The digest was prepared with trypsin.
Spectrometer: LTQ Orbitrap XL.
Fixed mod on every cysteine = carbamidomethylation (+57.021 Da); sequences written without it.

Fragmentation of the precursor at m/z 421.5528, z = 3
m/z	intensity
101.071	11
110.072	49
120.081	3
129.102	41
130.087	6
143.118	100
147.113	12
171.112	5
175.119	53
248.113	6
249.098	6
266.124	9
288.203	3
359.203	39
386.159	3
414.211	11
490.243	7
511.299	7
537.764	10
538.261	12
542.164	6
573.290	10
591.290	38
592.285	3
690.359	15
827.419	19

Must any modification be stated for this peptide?
None to report.

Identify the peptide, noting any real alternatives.
GIQHHVTMPSR (confidence 99%)

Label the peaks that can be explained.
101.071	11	immonium Q
110.072	49	immonium H
120.081	3	n/a
129.102	41	n/a
130.087	6	n/a
143.118	100	a2
147.113	12	n/a
171.112	5	b2
175.119	53	y1
248.113	6	n/a
249.098	6	n/a
266.124	9	internal-QH
288.203	3	n/a
359.203	39	y3
386.159	3	n/a
414.211	11	y7 2+
490.243	7	y4
511.299	7	n/a
537.764	10	y9-H2O 2+
538.261	12	y9-NH3 2+
542.164	6	n/a
573.290	10	b5
591.290	38	y5
592.285	3	n/a
690.359	15	y6
827.419	19	y7

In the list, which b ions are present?
b2 and b5.

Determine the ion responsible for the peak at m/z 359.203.
That's y3 at m/z 359.203, in other words the last 3 residues (PSR), charge 1+.

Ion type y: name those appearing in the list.
y1, y3, y4, y5, y6 and y7.